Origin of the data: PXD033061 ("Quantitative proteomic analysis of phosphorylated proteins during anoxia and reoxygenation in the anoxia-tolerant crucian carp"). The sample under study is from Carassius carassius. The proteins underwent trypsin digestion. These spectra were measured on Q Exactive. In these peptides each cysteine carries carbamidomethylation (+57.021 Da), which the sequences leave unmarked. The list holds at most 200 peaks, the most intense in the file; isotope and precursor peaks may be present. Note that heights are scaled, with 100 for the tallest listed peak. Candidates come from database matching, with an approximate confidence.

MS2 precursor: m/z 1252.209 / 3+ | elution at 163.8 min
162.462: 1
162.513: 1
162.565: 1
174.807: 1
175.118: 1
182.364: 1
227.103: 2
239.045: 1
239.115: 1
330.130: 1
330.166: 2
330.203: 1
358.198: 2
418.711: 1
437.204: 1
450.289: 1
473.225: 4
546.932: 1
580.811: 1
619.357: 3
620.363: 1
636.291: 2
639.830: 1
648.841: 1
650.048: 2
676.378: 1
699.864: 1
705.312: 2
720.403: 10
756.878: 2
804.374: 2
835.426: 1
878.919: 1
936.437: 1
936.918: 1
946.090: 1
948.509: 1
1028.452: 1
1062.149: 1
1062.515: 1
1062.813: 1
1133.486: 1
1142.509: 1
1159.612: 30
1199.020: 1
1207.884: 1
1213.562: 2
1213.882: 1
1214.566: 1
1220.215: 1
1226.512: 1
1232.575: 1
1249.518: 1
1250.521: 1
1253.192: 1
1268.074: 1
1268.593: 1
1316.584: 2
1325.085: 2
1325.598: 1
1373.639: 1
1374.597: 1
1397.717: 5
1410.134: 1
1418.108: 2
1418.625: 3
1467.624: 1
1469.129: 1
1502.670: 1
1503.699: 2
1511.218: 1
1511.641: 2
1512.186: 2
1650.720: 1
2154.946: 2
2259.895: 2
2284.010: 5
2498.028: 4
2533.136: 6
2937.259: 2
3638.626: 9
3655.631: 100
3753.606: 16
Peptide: (+42.01)-TTIDYSVWDHIEVS(+79.97)DDEDDTHPNIDTPSLFR
Confidence in the match: 90%
Mods: acetylation on the N-terminus and phosphorylation on S14
Backbone bonds with an ion: 15 of 30
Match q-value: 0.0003
Observed mass: 3753.605 Da
Fragment annotation: 1159.612 y10, 720.403 y6, 1397.717 y12, 2284.010 y20-H3PO4, 2498.028 b21-H3PO4, 473.225 b4, 619.357 y5, 2937.259 b25-H3PO4, 1325.085 y23-H3PO4++, 330.166 internal-TID, 804.374 b7-H2O, 227.103 b2-H2O, 358.198 b3, 2154.946 y19-H3PO4, 705.312 b6-H2O, 756.878 y13++, 636.291 b5, 1502.670 b12, 1325.598 y23-H3PO4++ isotope, 878.919 y15++, 1373.639 b11, 948.509 y8, 1028.452 y18-H3PO4++, 648.841 y11++, 835.426 y7, 175.118 y1, 330.203 a3, 639.830 y11-H2O++, 1142.509 y20-H3PO4++, 1249.518 b21-H3PO4++, 1469.129 b25-H3PO4++, 620.363 y5 isotope